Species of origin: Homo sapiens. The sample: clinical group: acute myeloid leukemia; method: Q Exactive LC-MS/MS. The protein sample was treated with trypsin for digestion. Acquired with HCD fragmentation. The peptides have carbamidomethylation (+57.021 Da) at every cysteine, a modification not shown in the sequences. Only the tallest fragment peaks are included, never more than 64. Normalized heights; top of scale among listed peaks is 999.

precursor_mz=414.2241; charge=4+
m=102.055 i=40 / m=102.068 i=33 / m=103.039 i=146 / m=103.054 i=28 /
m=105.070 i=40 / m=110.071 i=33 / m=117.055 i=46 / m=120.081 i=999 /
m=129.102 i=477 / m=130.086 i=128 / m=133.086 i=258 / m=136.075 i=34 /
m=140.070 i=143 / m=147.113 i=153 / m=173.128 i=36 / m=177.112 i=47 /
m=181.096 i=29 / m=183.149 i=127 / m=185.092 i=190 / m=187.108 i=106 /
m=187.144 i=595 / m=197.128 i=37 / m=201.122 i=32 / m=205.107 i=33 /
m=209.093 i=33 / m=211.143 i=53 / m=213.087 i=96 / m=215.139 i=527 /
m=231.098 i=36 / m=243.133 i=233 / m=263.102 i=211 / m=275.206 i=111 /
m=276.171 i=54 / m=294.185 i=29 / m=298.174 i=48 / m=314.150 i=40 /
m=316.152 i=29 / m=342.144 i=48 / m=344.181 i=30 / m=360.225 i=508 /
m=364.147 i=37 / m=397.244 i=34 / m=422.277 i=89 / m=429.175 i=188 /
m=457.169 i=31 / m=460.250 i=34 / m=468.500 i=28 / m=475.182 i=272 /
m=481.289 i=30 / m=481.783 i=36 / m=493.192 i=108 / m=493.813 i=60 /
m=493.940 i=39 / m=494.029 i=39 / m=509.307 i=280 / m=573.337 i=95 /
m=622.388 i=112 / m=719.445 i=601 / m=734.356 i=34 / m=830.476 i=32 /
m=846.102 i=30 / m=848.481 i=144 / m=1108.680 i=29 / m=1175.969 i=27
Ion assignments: 147.113 = y1; 275.206 = y2; 422.277 = y3; 509.307 = y4; 622.388 = y5; 719.445 = y6; 360.225 = y6^2; 848.481 = y7; 481.289 = y8^2; 231.098 = b2; 493.192 = b4; 129.102 = y1-18; 130.086 = y1-17; 830.476 = y7-18; 213.087 = b2-18; 475.182 = b4-18; 102.055 = a1; 173.128 = internal-VT-28; 183.149 = internal-PL-28; 187.144 = internal-TL-28; 197.128 = internal-TL-18; 201.122 = internal-VT; 211.143 = internal-PL; 215.139 = internal-TL; 243.133 = internal-LE; 263.102 = internal-FD; 276.171 = internal-FK; 298.174 = internal-PLS; 316.152 = internal-DVT; 344.181 = internal-TLE; 364.147 = internal-TFD; 573.337 = internal-PLSFK; 120.081 = imm. F
Best match: ETFDVTLEPLSFKK
How sure: firm
Elemental formula: C77H120N16O24
Error: +0.7 ppm
Taxon: Homo sapiens